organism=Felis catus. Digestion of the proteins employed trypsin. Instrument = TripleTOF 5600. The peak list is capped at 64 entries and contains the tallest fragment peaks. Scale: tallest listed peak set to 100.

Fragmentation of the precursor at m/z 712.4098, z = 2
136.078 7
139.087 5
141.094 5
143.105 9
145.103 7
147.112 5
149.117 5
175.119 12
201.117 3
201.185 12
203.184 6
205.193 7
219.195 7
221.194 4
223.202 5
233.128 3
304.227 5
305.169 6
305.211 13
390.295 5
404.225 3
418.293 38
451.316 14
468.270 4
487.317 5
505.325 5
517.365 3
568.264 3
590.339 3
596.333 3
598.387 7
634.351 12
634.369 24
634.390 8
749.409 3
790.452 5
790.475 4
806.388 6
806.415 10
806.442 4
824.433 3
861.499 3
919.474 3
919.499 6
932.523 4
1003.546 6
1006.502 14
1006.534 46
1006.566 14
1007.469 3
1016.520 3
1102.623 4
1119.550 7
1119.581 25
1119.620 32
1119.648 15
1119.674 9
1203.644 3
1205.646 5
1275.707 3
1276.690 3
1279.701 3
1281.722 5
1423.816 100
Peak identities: {"p": 1423.816, "y10": 1006.534, "b1": 418.293, "y6": 634.369, "tag ion": 305.211, "y1": 175.119, "y8": 806.415, "y9": 919.499, "a1": 390.295, "b2-H2O": 487.317, "b2": 505.325, "b5": 790.452, "b7": 932.523, "b9": 1102.623, "y7": 749.409, "b6": 861.499, "y3-NH3": 404.225}
Assignment: [iTRAQ8plex]-ISLGDAAAVFR, probability 99%
PTMs: an iTRAQ 8-plex tag on the N-terminus | Elemental formula: C57[13C]7H106N17[15N]O18 | Calculated mass: 1422.8138 Da | Explained intensity: 47% | Cleavages seen: 9 of 10 | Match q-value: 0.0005 | Neutral mass: 1422.805 Da | Residues whose order the peaks leave open: A8-V9